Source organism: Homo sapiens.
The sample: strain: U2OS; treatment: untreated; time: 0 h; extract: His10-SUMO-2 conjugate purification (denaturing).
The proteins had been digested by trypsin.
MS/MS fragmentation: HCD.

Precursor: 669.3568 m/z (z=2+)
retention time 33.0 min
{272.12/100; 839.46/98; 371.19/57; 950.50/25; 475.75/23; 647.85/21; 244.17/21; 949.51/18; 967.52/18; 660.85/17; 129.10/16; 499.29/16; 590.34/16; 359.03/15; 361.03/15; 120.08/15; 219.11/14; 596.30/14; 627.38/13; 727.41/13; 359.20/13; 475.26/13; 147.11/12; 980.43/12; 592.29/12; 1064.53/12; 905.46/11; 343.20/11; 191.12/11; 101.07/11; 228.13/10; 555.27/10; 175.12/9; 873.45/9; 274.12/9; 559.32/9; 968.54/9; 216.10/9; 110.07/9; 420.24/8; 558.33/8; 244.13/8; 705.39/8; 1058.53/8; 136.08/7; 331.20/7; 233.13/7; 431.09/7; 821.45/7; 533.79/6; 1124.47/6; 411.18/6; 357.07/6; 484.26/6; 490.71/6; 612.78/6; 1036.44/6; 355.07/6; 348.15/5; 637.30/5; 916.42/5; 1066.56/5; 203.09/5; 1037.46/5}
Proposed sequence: [+43.0058]-DLVQPDKPASPK - almost certain, 99%
Elemental formula: C58H96N16O20
Calculated mass: 1336.6987 Da
Error: +0.3 ppm
Explained intensity: 61%
Protein match: Zinc finger CCCH domain-containing protein 14 (ZC3H14, Q6PJT7)
Residues: 506-517
Organism: Homo sapiens
Order not fixed by the main ion series: P8-A9
Matched peaks:
y1	147.11
y2	244.17
y3	331.20
y5	499.29
y6	627.38
y8	839.46
y8²⁺	420.24
y9	967.52
y9²⁺	484.26
y10²⁺	533.79
y11²⁺	590.34
b2	272.12
b3	371.19
b5	596.30
y1-H2O	129.10
y8-H2O	821.45
y9-H2O	949.51
y9-NH3	950.50
y9-H2O²⁺	475.26
y9-NH3²⁺	475.75
a2	244.13
a3	343.20
precursor-NH3²⁺	660.85
internal VQ	228.13
immonium Q	101.07